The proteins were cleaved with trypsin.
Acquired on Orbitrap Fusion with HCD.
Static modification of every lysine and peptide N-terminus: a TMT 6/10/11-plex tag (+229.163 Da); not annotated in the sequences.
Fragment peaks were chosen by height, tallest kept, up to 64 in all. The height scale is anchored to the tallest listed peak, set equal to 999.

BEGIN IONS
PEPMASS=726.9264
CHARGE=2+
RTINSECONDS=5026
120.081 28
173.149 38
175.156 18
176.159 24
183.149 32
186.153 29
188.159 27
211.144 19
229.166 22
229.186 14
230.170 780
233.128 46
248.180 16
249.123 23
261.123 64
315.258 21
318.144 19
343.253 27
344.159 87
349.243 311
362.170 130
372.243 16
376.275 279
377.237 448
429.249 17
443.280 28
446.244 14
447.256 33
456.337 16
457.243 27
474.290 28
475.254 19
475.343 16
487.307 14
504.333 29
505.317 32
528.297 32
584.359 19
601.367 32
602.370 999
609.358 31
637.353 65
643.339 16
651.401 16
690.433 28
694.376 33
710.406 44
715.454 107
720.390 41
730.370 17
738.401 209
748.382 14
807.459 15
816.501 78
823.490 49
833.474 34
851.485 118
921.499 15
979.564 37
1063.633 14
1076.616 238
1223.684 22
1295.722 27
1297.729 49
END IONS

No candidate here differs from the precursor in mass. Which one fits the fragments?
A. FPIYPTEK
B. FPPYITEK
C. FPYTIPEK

The answer is C, FPYTIPEK. Totals of matched b and y ions: 6 for A, 6 for B and 12 for C.

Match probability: 0.99
Peak identities:
120.081,immonium F
183.149,IP-CO internal
211.144,IP internal
230.170,cleaved tag
233.128,PY-CO internal
261.123,PY internal
344.159,PYT-H2O internal
349.243,a1
362.170,PYT internal
376.275,y1
377.237,b1
474.290,b2
475.254,PYTI internal
487.307,y2-H2O
505.317,y2
584.359,y3-H2O
602.370,y3
609.358,a3
637.353,b3
710.406,a4
715.454,y4
720.390,b4-H2O
738.401,b4
816.501,y5
823.490,a5
833.474,b5-H2O
851.485,b5
979.564,y6
1076.616,y7